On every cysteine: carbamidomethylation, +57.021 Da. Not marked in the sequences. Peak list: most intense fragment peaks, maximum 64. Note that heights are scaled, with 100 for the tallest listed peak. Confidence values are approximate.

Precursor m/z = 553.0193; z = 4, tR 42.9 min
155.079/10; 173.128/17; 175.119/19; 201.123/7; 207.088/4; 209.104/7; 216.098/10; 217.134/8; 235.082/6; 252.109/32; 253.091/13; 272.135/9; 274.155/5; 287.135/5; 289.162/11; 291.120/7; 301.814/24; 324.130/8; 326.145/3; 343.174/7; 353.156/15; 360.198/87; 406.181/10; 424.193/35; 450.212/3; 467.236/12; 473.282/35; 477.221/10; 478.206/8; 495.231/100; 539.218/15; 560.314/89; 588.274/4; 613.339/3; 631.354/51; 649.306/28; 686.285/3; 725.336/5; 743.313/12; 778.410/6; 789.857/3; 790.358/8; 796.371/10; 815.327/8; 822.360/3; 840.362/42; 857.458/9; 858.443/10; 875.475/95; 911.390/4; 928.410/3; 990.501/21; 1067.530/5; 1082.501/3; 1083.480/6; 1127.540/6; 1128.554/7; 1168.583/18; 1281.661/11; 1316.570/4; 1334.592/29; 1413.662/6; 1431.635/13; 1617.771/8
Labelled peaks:
mz,ion
175.119,y1
289.162,y2
360.198,y3
473.282,y4
560.314,y5
631.354,y6
778.410,y7
875.475,y8
990.501,y9
1617.771,y15
252.109,b2
353.156,b3
424.193,b4
495.231,b5
649.306,b7
796.371,b8
1082.501,b11
1334.592,b13
1431.635,b14
789.857,b15^2+
272.135,y2-NH3
343.174,y3-NH3
613.339,y6-H2O
857.458,y8-H2O
858.443,y8-NH3
235.082,b2-NH3
406.181,b4-H2O
477.221,b5-H2O
478.206,b5-NH3
1316.570,b13-H2O
467.236,a5
173.128,internal-SL-CO
201.123,internal-SL
209.104,internal-AH
216.098,internal-NT
253.091,internal-HD
287.135,internal-NTA
324.130,internal-AHD
588.274,internal-PGFSQA
Sequence: HNTAAPGFSQAHDPFASLANR
How sure: very strong
PTMs: none
Formula: C96H141N31O30
Bond coverage: 17 of 20
Source protein: mRNA decay factor PAT1 domain-containing protein (SMACR_04662, A0A8S8ZVE5)
Measured neutral mass: 2208.048 Da
Residues whose order the peaks leave open: H1-N2, S9-A11
Probable second peptide in the scan: YEGHNVDILTFNQSRYPR (4+), giving b7 815.327, b8 928.410, y8 1067.530, y9 1168.583, y10 1281.661

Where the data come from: Material from Sordaria macrospora was analysed. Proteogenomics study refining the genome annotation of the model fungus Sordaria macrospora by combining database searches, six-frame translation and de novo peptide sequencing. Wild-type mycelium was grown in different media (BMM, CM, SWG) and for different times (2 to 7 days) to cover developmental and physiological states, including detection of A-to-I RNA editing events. Experimental condition: strain: R19027 (wild type); genotype: wild type; genome: PRJNA391581; material: mycelium; time: 7 days; medium: BMM liquid medium; method: trypsin digestion, pH 8. Proteolytic enzyme: trypsin.